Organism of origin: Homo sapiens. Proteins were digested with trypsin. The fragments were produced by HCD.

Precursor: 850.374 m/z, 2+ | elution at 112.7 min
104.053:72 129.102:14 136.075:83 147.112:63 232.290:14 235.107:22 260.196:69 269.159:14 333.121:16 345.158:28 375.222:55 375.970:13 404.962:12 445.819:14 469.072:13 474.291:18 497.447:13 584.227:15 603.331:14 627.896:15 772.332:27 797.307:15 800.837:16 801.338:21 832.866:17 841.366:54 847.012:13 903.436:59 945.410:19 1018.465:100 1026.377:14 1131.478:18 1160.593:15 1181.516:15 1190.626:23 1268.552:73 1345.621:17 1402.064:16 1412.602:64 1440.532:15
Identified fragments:
* 147.112 = y1 +K
* 260.196 = y2 +I
* 375.222 = y3 +D
* 474.291 = y4 +V
* 603.331 = y5 +E
* 903.436 = y8 +GQD
* 1018.465 = y9 +N(deam)
* 1181.516 = y10 +Y
* 1268.552 = y11 +S
* 1412.602 = y13 +GS
* 772.332 = y14++ +M
* 800.837 = y15++ +G
* 345.158 = b4
* 797.307 = b8
* 1440.532 = b14
* 129.102 = a2
* 841.366 = p-H2O++
* 333.121 = internal-GMGS
* 104.053 = imm M
* 136.075 = imm Y
* 801.338 = y15++ isotope
Call: VGMGSSYN(deam)GQDEVDIK [0.99]
Formula: C70H110N18O29S; Backbone bonds with an ion: 13 of 15; Protein match: Alpha-ketoglutarate-dependent dioxygenase FTO (FTO, Q9C0B1); Protein's organism: Homo sapiens; Order not fixed by the main ion series: G9-D11